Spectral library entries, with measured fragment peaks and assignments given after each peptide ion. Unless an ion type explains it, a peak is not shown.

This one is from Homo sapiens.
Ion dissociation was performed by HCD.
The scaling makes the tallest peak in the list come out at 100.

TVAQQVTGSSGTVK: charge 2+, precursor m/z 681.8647
1162.601 [39] <y12>
1091.572 [6] <y11>
1074.537 [15] <y11-NH3>
963.507 [47] <y10>
946.482 [23] <y10-NH3>
945.505 [5] <y10-H2O>
835.450 [67] <y9>
736.383 [100] <y8>
718.365 [4] <y8-H2O>
635.337 [50] <y7>
617.323 [4] <y7-H2O>
578.317 [6] <y6>
537.283 [16] <y11-H2O^2>
528.279 [14] <b5>
510.270 [5] <b5-H2O>
491.279 [11] <y5>
427.228 [5] <VAQQ internal>
404.251 [11] <y4>
400.219 [9] <b4>
328.162 [19] <AQQ internal>
272.160 [14] <b3>
258.147 [4] <VTG internal>
257.123 [6] <QQ internal>
246.181 [5] <y2>
228.134 [4] <QV internal>
201.123 [47] <b2>
200.103 [30] <AQ internal>
173.128 [70] <a2>
171.112 [3] <VA internal>
147.113 [10] <y1>
130.086 [3] <y1-NH3>
129.102 [14] <y1-H2O>
Certainty: very strong

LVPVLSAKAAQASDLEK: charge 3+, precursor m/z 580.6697
1218.629 [5] <y12>
1060.566 [5] <y10>
932.470 [16] <y9>
861.434 [11] <y8>
790.391 [9] <y7>
764.421 [68] <y15^2>
715.894 [24] <y14^2>
666.361 [92] <y13^2>
662.340 [11] <y6>
657.857 [5] <y13-NH3^2>
657.359 [4] <y13-H2O^2>
609.819 [25] <y12^2>
596.381 [3] <PVLSAK internal>
591.299 [6] <y5>
566.307 [6] <y11^2>
530.787 [4] <y10^2>
509.951 [100] <y15^3>
389.240 [7] <y3>
310.212 [10] <b3>
276.155 [5] <y2>
243.133 [4] <LE internal>
215.139 [5] <LE-CO internal>
213.160 [19] <b2>
201.124 [8] <LS internal>
197.128 [40] <VP internal>
185.165 [47] <a2>
173.129 [5] <LS-CO internal>
169.134 [52] <VP-CO internal>
159.075 [6] <SA internal>
147.113 [14] <y1>
130.086 [6] <y1-NH3>
129.102 [20] <y1-H2O>
Certainty: very strong